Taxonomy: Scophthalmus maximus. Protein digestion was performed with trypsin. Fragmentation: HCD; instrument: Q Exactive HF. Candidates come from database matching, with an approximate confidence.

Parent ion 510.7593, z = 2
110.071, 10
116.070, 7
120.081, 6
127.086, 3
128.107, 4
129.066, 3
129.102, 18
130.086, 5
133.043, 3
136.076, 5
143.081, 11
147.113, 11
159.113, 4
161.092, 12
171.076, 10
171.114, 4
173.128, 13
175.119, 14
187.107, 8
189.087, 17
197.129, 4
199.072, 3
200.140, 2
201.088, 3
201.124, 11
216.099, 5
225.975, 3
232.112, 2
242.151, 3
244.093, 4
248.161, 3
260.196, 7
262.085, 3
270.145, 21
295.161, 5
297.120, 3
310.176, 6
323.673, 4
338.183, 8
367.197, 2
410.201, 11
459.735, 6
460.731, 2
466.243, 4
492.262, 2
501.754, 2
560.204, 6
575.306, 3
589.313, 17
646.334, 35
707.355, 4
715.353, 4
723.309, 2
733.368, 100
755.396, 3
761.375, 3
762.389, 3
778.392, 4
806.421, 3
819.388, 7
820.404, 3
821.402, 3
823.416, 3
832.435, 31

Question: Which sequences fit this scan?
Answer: STVSGPSVMR, probability 0.99

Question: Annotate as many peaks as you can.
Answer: y1 175.119; y4 492.262; y5 589.313; y5(2+) 295.161; y6 646.334; y6(2+) 323.673; y7 733.368; y8 832.435; b2 189.087; b8 715.353; b2-H2O 171.076; b3-H2O 270.145; a2 161.092; p-H2O(2+) 501.754; int. VS-CO 159.113; int. TV-CO 173.128; int. VS 187.107; int. TV 201.124

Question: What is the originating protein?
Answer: Keratin 93 (krt94, A0A6A4SY98), residues 6 to 15.